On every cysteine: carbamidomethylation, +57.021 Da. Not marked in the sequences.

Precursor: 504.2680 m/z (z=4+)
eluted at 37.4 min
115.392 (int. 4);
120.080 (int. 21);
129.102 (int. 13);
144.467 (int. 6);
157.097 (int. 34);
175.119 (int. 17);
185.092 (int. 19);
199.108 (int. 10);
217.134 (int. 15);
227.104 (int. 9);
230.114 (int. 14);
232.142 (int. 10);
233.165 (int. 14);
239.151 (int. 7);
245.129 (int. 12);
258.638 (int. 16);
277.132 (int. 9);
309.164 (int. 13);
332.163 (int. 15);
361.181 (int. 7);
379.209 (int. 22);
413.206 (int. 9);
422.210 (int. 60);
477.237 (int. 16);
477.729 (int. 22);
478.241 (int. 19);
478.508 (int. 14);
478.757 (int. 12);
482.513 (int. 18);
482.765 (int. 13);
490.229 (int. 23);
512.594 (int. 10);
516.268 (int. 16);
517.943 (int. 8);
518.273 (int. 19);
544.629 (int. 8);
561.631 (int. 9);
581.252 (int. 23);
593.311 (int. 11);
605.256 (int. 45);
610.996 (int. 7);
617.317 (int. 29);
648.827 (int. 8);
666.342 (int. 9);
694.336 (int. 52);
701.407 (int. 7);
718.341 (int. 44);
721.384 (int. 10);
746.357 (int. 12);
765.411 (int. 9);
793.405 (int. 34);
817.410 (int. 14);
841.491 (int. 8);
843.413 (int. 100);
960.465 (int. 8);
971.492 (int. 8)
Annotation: 843.413 y7 | 422.210 y7++ | 157.097 a2 | 617.317 y5 | 477.729 y8-NH3++ | 379.209 y3 | 120.080 Imm-F | 185.092 b2 | 482.513 y16++++ | 175.119 y1 | 258.638 y4++ | 477.237 y8-H2O++ | 516.268 y4 | 332.163 b3 | 217.134 internal-PF-CO | 230.114 internal-TQ | 482.765 y16++++ iso1 | 309.164 y5++ | 746.357 y6 | 245.129 internal-PF | 593.311 y10++ | 232.142 y2 | 721.384 y12++ | 199.108 internal-PE-CO | 413.206 y7-H2O++ | 227.104 internal-PE | 561.631 y14+++ | 648.827 y11-NH3++ | 701.407 b6
Peptide call: SPFLQKQLTQPETHFGR
P(correct): 99%
Not ruled out: none in contention
Calculated monoisotopic mass: 2013.0432 Da; Precursor error: -0.2 ppm; Explained intensity: 57%; Cleavages seen: 13 of 16; From protein: Drebrin-like protein (DBNL, Q9UJU6); Organism: Homo sapiens; Neutral mass: 2013.043 Da; Order not shown by the fragments: L4-Q5, L8-Q10
Probable co-eluting peptide: RCTYLVLDEADR, 3+, precursor 504.25. Ions: 361.181 y3 | 490.229 y4 | 581.252 b4 | 605.256 y5 | 694.336 b5 | 718.341 y6 | 793.405 b6 | 817.410 y7

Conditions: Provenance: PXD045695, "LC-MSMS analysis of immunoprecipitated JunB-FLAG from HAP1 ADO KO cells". Derived from Homo sapiens. Sample conditions: strain: HAP1; material: cells; genotype: ADO knockout, transfected with JUNB-FLAG plasmid; health: chronic myelogenous leukemia derived cell line; treatment: non-targeting control siRNA; dose: 25 nM siRNA; medium: IMDM; extract: JUNB-FLAG immunoprecipitation (Flag-Trap), Arg-C digest. The spectra come from Orbitrap Eclipse, and fragmentation was by HCD.